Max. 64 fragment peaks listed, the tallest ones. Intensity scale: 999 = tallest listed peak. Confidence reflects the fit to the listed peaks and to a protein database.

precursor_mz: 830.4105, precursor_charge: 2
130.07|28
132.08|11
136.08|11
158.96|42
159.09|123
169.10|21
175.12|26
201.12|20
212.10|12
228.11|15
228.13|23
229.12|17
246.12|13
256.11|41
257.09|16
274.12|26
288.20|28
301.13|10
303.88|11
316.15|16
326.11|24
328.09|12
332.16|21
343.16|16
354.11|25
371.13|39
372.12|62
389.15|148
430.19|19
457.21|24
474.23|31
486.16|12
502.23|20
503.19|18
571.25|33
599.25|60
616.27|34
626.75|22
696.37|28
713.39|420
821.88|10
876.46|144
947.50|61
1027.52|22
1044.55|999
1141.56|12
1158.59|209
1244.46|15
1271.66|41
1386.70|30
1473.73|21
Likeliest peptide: WSDLNPAYPAQEIR (confident)
Modifications: none; Monoisotopic mass: 1658.8053 Da; Intensity explained: 88%; Bonds covered: 10 of 13; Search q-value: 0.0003; Protein match: ABC-type phosphate transport system, periplasmic component (sphX, A0A2K5ATA2); Residues: 180-193; Measured neutral mass: 1658.806 Da; Order taken from the database: P9-E12
Peak assignments: 136.08 -> imm(Y); 159.09 -> imm(W); 169.10 -> internal PA; 175.12 -> y1; 201.12 -> internal DL-28; 212.10 -> internal NP; 228.13 -> internal LN; 229.12 -> internal DL; 246.12 -> a2; 256.11 -> b2-18; 274.12 -> b2; 288.20 -> y2; 316.15 -> internal SDL; 332.16 -> internal PAY; 343.16 -> internal DLN; 371.13 -> b3-18; 389.15 -> b3; 430.19 -> internal SDLN; 474.23 -> a4; 502.23 -> b4; 599.25 -> b5-17; 616.27 -> b5; 696.37 -> y6-17; 713.39 -> y6; 876.46 -> y7; 947.50 -> y8; 1027.52 -> y9-17; 1044.55 -> y9; 1141.56 -> y10-17; 1158.59 -> y10; 1271.66 -> y11; 1386.70 -> y12; 1473.73 -> y13

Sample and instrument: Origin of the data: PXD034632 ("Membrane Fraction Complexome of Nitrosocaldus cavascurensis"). Source species: Candidatus Nitrosocaldus cavascurensis. Sample conditions: material: cell membrane fraction; medium: freshwater medium with 1 mM ammonium chloride and 1 mM pyruvate; setting: bioreactor batch culture at 68 °C, pH 7.0; extract: n-dodecyl-beta-D-maltoside solubilized membrane proteins, blue-native PAGE gel bands. The protease used was trypsin. Data were collected on Q Exactive HF. The peak lists were processed by MaxQuant, which moves fragments of known charge to their 1+ m/z.